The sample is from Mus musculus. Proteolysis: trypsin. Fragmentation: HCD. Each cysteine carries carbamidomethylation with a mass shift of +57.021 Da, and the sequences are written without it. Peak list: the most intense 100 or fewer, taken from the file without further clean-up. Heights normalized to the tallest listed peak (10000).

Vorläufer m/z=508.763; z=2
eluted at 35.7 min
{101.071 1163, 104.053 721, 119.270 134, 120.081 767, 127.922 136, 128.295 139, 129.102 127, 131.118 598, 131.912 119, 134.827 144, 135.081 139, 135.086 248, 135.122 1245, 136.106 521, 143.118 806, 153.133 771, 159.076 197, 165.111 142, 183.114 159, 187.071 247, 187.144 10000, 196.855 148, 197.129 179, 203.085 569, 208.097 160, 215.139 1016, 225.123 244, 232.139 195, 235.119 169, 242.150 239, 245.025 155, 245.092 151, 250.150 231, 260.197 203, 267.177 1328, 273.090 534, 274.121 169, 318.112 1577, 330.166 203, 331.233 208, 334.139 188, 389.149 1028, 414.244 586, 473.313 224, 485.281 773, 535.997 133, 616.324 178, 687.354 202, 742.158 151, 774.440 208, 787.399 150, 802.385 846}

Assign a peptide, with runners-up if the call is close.
TLDAMAFNK(+6.02) (secure, 99%)

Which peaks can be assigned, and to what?
104.053 = imm. M, 120.081 = imm. F, 135.122 = y1-H2O, 136.106 = y1-NH3, 153.133 = y1, 159.076 = internal-DA-CO, 187.071 = internal-DA, 187.144 = a2, 197.129 = b2-H2O, 203.085 = internal-AM, 215.139 = b2, 250.150 = y2-NH3, 267.177 = y2, 274.121 = internal-AMA, 318.112 = internal-DAM, 330.166 = b3, 389.149 = internal-DAMA, 414.244 = y3, 485.281 = y4, 616.324 = y5, 687.354 = y6, 802.385 = y7

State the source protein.
Beta-hexosaminidase subunit beta (Hexb, P20060), residues 201 to 209.

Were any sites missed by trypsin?
None present.

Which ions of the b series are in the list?
b2 and b3.

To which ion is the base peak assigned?
At m/z 187.144: a2, corresponding to the first 2 residues (TL), charge 1+, minus CO.